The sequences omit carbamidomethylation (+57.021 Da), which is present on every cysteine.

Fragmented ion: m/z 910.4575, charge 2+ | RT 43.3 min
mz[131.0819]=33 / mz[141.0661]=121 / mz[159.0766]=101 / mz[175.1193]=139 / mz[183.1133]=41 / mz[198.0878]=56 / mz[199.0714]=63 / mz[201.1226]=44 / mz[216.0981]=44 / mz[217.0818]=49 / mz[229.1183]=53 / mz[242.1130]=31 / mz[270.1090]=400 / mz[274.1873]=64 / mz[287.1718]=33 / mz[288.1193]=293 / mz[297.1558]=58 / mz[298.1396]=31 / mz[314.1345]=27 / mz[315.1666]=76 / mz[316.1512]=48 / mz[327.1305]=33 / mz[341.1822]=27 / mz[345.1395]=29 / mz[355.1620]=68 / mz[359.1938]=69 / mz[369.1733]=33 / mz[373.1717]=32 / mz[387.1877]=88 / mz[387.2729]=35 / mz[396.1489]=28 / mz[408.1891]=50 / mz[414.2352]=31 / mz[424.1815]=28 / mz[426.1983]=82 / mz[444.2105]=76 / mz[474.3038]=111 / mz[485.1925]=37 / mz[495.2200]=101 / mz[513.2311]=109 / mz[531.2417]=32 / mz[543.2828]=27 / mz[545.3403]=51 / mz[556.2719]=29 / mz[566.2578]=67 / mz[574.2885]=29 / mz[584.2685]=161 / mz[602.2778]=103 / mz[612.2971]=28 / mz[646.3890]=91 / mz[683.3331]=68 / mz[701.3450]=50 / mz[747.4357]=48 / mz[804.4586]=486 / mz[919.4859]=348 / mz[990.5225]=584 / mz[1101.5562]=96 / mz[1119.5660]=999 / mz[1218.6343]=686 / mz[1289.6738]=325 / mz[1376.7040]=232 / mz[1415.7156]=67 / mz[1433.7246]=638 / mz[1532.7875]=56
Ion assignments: 175.1193 [y1]; 274.1873 [y2]; 387.2729 [y3]; 474.3038 [y4]; 545.3403 [y5]; 646.3890 [y6]; 747.4357 [y7]; 804.4586 [y8]; 919.4859 [y9]; 990.5225 [y10]; 1119.5660 [y11]; 1218.6343 [y12]; 1289.6738 [y13]; 1376.7040 [y14]; 1433.7246 [y15]; 1532.7875 [y16]; 159.0766 [b2]; 288.1193 [b3]; 387.1877 [b4]; 444.2105 [b5]; 531.2417 [b6]; 602.2778 [b7]; 701.3450 [b8]; 1101.5562 [y11-H2O]; 1415.7156 [y15-H2O]; 141.0661 [b2-H2O]; 270.1090 [b3-H2O]; 369.1733 [b4-H2O]; 426.1983 [b5-H2O]; 513.2311 [b6-H2O]; 584.2685 [b7-H2O]; 683.3331 [b8-H2O]; 131.0819 [a2]; 359.1938 [a4]; 183.1133 [int SI-H2O]; 198.0878 [int GSA-H2O]; 199.0714 [int SE-H2O]; 201.1226 [int SI]; 216.0981 [int GSA]; 217.0818 [int SE]; 229.1183 [int EV]; 298.1396 [int SEV-H2O]; 315.1666 [int VGSA]; 316.1512 [int SEV]; 345.1395 [int ADGT]; 373.1717 [int SEVG]
Peptide: ASEVGSAVEADGTTASIVR
P(correct): 0.99
Molecular formula: C74H126N22O31 | Calculated mass: 1818.8959 Da | Precursor mass error: +2.5 ppm | Share of listed intensity explained: 91% | Bond coverage: 17 of 18 | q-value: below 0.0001 | Measured neutral mass: 1818.900 Da | Order taken from the database: A1-S2

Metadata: Sample from Microbacterium sp. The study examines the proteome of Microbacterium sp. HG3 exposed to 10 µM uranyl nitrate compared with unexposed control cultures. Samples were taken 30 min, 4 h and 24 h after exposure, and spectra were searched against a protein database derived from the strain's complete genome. Experimental condition: strain: HG3. The digest was prepared with trypsin. Tandem mass spectra were obtained on Q Exactive HF.